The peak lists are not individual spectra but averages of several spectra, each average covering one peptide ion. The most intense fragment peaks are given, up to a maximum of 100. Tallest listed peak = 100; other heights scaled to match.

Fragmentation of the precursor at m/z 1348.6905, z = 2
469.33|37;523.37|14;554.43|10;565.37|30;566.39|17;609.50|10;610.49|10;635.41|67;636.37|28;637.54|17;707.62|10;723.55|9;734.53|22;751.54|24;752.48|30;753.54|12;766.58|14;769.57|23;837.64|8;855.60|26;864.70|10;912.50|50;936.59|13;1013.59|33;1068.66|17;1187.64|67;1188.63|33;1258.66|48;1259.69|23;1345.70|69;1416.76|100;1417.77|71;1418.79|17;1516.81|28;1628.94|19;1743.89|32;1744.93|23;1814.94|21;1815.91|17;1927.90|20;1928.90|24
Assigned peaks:
y16: 1416.76
y16 iso1: 1417.77
y15: 1345.70
y7: 635.41
y13: 1187.64
y10: 912.50
y14: 1258.66
b5: 469.33
y11: 1013.59
y13 iso1: 1188.63
y19: 1743.89
b6-H2O: 565.37
b8-NH3: 752.48
y7 iso1: 636.37
y9: 855.60
b8-H2O: 751.54
y21 iso1: 1928.90
y19 iso1: 1744.93
y14 iso1: 1259.69
b8: 769.57
y20: 1814.94
y21: 1927.90
y18: 1628.94
b11: 1068.66
y20 iso1: 1815.91
b10-NH3: 936.59
b8-NH3 iso1: 753.54
b9-H2O: 864.70
Sequence: AVANINSVLADLVASASSTGGYATSTAGK
P(correct): 0.90
Modifications: none; Share of listed intensity explained: 84%; Bonds covered: 13 of 28; Stretches of unproven order: A1-I5, N6-V8, L12-V13, G21-Y22, A23-K29

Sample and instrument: Sample species: Zea mays. Fragmentation by HCD. Expect fragment mass errors of up to 0.5 m/z.